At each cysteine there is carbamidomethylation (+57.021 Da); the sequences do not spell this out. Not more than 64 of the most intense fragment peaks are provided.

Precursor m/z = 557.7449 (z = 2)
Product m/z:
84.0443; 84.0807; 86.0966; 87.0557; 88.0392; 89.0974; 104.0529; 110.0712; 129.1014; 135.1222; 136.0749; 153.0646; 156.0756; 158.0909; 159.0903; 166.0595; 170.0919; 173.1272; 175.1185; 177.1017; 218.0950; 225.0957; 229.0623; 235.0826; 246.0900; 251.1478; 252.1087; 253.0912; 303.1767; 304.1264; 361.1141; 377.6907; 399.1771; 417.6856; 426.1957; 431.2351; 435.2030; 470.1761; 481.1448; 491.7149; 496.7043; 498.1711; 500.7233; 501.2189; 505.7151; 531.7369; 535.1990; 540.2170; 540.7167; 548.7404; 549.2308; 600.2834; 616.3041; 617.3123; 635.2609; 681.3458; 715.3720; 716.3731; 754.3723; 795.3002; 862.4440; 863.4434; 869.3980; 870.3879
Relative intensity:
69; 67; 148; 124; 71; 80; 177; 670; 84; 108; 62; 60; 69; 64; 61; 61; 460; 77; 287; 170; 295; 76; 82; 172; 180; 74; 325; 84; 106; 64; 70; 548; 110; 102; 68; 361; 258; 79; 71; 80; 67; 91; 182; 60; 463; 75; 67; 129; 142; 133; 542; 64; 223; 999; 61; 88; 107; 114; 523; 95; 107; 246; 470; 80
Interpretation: NMDHWQQR (almost certain)
Theoretical neutral mass: 1113.4774 Da | Matched intensity: 60% | Bonds covered: 7 of 7 | Source protein: Methionine adenosyltransferase 2 subunit beta (MAT2B, Q9NZL9) | Measured neutral mass: 1113.475 Da
Peaks accounted for:
mz,ion
84.0443,imm Q-NH3
87.0557,a1
88.0392,imm D
104.0529,imm M
110.0712,imm H
158.0909,y1-NH3
159.0903,imm W
175.1185,y1
218.0950,a2
225.0957,internal-DH-CO
229.0623,b2-NH3
246.0900,b2
253.0912,internal-DH
303.1767,y2
361.1141,b3
377.6907,y5(2+)
426.1957,y6-H2O(2+)
431.2351,y3
435.2030,y6(2+)
481.1448,b4-NH3
491.7149,y7-H2O(2+)
498.1711,b4
500.7233,y7(2+)
548.7404,parent-H2O(2+)
549.2308,parent-NH3(2+)
600.2834,y4-NH3
617.3123,y4
754.3723,y5
869.3980,y6

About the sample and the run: Organism of origin: Homo sapiens. The sample: strain: HCA2-hTert; material: primary fibroblasts; genotype: ATG7 knockout; treatment: heavy SILAC labeling (13C6 Arg, 13C6 Lys); time: 2 days of labeling; medium: SILAC MEM with 15% dialyzed FBS; setting: confluent quiescent culture. Precursors were fragmented using HCD.